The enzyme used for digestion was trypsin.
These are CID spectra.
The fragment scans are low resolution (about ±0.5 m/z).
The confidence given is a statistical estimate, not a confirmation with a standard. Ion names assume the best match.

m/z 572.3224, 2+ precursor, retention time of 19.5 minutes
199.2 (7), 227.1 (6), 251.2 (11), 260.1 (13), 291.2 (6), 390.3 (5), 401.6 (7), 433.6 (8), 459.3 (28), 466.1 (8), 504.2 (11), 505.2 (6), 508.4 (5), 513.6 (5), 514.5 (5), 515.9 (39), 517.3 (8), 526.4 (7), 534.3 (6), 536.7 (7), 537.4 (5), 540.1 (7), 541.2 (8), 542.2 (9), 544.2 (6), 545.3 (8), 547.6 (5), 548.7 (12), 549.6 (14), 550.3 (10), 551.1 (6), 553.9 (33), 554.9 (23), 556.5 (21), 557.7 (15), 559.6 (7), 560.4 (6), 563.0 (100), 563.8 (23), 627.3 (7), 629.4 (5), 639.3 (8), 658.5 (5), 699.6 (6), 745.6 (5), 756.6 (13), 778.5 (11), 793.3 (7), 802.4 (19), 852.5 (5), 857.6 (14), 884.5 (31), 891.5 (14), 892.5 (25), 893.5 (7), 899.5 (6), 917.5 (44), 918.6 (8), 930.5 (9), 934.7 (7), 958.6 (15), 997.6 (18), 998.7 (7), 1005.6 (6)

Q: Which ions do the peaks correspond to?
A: 260.1: y2, 517.3: y4, 745.6: y6, 802.4: y7, 917.5: y8, 459.3: y8^2+, 515.9: y9^2+, 227.1: b2, 627.3: b6, 884.5: b8, 997.6: b9, 899.5: y8-18, 199.2: a2, 563.0: p-18^2+, 918.6: y8 isotope, 998.7: b9 isotope

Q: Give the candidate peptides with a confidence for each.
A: ILDGNNKEIK
P(correct): 99%